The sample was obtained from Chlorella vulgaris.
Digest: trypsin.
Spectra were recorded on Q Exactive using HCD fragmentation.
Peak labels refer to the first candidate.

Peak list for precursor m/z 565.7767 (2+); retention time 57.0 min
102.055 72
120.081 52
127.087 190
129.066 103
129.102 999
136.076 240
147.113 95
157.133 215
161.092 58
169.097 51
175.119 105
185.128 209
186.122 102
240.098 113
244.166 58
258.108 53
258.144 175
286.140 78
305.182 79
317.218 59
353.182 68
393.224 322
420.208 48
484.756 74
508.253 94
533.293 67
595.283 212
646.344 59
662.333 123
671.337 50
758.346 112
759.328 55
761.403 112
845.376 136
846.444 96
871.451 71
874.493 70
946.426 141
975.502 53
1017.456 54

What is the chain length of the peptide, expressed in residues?
Residue count: 10.

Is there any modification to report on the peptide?
Yes, as follows: deamidation on N7.

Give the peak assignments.
mz,ion
393.224,y3
136.076,Imm-Y
157.133,a2
595.283,y5
185.128,b2
946.426,y8
845.376,y7
758.346,y6
175.119,y1
508.253,y4
1017.456,y9
120.081,Imm-F

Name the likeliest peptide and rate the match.
LATSYSN(deam)FAR
Confidence: near certain

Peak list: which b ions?
b2.